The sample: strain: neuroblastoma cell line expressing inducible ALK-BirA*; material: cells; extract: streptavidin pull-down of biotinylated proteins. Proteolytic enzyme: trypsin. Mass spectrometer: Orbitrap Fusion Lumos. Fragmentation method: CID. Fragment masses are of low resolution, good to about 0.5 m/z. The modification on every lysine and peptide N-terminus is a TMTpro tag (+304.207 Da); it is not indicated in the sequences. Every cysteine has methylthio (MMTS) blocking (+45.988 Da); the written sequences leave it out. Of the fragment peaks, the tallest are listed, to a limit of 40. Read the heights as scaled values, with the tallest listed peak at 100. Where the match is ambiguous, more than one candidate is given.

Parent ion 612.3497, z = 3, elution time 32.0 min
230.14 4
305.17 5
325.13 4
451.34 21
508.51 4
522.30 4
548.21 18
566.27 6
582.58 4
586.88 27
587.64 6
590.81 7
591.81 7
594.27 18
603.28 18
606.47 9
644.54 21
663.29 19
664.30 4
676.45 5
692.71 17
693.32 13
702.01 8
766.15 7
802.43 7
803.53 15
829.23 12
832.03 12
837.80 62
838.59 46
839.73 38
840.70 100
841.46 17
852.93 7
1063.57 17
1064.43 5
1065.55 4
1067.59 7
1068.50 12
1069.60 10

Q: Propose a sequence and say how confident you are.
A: QDDKSSDK (firm)

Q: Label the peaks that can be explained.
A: 451.34 (y1), 566.27 (y2), 586.88 (y5^2), 644.54 (y6^2), 702.01 (y7^2), 663.29 (b3), 591.81 (b5^2), 548.21 (b2 or b4^2), 692.71 (b7^2 or y7-H2O^2), 606.47 (p-H2O^3), 664.30 (b3 iso1)

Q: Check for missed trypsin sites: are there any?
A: The enzyme failed to cut after K4, giving a count of 1.